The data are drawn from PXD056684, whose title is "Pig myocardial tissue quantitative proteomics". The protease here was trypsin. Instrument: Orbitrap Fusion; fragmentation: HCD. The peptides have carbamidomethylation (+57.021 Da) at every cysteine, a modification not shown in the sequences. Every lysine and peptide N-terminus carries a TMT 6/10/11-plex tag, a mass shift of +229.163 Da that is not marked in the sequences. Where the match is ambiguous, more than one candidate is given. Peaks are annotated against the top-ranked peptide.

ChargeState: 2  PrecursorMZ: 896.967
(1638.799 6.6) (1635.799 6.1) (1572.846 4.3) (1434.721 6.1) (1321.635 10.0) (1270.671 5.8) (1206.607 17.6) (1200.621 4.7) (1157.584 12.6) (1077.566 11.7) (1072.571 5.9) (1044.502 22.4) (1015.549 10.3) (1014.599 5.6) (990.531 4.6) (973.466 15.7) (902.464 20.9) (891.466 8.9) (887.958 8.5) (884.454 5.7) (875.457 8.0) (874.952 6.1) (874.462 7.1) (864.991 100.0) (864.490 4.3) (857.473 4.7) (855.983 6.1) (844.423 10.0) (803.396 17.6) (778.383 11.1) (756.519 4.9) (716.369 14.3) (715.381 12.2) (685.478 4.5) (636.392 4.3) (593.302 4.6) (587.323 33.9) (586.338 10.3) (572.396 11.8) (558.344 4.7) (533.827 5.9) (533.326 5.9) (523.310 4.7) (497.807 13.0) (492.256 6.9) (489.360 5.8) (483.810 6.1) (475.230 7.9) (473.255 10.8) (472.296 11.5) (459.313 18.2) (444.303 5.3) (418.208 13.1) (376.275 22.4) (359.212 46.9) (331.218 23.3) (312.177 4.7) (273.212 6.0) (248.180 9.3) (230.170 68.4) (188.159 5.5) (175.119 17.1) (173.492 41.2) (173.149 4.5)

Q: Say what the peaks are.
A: {"175.119": "y_1 +R", "492.256": "y_4 +GPY", "593.302": "y_5 +T", "778.383": "y_7 +GQ", "891.466": "y_8 +L", "990.531": "y_9 +V", "1077.566": "y_10 +S", "1206.607": "y_11 +E", "1321.635": "y_12 +D", "1434.721": "y_13 +I", "359.212": "b_1 +E", "472.296": "b_2 +I", "587.323": "b_3 +D", "716.369": "b_4 +E", "803.396": "b_5 +S", "902.464": "b_6 +V", "1015.549": "b_7 +L", "1072.571": "b_8 +G", "1200.621": "b_9 +Q", "418.208": "y_3-NH3", "475.230": "y_4-NH3", "884.454": "b_6-H2O", "331.218": "a_1", "444.303": "a_2", "887.958": "p-H2O++", "230.170": "cleaved tag"}

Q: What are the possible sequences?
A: {"EIDESVLGQTGPYR": "99%"}
Probable co-eluting peptide: ENLEEEAIIM[Oxidation]K/2 at m/z 896.99, with y_1 376.275, b_2 473.255, y_2 523.310, b_3 586.338, y_3 636.392, b_4 715.381, b_5 844.423, b_6 973.466, b_7 1044.502, b_8 1157.584, b_9 1270.671